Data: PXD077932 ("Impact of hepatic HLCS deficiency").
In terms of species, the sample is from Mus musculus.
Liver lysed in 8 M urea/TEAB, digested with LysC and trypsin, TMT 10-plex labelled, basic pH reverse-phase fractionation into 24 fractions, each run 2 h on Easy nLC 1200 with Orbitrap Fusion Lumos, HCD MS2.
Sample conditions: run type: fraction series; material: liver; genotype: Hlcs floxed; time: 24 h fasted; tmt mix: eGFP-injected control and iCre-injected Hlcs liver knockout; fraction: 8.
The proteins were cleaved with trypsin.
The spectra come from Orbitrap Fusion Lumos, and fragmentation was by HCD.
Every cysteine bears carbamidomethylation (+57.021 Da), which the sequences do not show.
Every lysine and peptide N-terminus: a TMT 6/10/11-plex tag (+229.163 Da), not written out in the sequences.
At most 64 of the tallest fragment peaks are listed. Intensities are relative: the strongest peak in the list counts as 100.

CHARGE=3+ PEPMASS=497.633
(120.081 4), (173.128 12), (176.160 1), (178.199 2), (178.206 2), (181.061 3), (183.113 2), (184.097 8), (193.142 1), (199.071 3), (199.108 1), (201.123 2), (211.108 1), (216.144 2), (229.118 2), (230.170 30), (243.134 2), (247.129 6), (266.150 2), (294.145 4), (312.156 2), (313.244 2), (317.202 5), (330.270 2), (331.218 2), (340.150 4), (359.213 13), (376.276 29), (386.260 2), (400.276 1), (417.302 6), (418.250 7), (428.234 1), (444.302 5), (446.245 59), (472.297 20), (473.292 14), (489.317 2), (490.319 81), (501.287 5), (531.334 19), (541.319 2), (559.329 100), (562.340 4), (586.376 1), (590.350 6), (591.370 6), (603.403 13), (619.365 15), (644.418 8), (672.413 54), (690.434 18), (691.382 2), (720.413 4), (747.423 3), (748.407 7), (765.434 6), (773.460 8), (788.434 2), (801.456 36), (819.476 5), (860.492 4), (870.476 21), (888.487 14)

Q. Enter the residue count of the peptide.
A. It has 9 residues.

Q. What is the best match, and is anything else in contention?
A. SELLESLNK (prob. 99%)

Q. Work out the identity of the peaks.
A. int(SL-CO) 173.128; int(SL-H2O) 183.113; int(SL) 201.123; whole tag 230.170; int(EL) 243.134; b1 317.202; y1 376.276; a2 418.250; b2-H2O 428.234; b2 446.245; y2-NH3 473.292; y2 490.319; a3 531.334; b3-H2O 541.319; b3 559.329; y3-NH3 586.376; y3 603.403; a4 644.418; b4 672.413; y4 690.434; a5 773.460; b5 801.456; y5 819.476; a6 860.492; b6-H2O 870.476; b6 888.487

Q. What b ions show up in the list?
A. b1, b2, b3, b4, b5 and b6.

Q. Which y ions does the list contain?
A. y1, y2, y3, y4 and y5.

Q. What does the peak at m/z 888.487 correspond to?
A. m/z 888.487 is assigned as b6, that is, the first 6 residues (SELLES), charge 1+.